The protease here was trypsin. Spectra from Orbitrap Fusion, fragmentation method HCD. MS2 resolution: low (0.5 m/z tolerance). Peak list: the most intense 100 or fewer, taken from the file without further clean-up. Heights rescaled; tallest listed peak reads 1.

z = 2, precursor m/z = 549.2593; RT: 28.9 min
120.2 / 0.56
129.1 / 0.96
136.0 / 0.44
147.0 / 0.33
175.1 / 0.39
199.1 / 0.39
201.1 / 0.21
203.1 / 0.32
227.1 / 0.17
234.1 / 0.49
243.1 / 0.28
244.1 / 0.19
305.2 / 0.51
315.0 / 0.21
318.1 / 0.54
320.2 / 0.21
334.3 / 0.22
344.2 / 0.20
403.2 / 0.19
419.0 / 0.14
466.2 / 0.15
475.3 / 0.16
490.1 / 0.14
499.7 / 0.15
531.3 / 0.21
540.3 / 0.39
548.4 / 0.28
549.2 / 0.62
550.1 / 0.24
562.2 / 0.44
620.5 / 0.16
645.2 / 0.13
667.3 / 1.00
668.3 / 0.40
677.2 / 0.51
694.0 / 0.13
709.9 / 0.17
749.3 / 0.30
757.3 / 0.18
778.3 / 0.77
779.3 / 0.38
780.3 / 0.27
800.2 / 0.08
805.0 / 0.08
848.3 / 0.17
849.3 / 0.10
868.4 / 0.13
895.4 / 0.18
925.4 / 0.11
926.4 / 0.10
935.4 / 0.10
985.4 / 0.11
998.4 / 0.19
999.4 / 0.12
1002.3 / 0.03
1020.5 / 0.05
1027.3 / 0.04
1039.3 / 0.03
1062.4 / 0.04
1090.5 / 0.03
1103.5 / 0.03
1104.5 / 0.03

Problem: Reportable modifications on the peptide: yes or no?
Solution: No modification to report.

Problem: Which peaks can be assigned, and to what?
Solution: 147.0 [y1 +K]; 234.1 [y2 +S]; 305.2 [y3 +A]; 475.3 [y5 +GI]; 562.2 [y6 +S]; 677.2 [y7 +D]; 778.3 [y8 +T]; 925.4 [y9 +F]; 320.2 [b3 +DGF]; 129.1 [y1-H2O]; 403.2 [b4-H2O]; 540.3 [prec-H2O++]; 120.2 [imm(F)]; 779.3 [y8 M+1]

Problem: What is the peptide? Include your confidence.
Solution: {"DGFTDSGIASK": 0.99}

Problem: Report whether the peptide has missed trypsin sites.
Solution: No missed cleavages.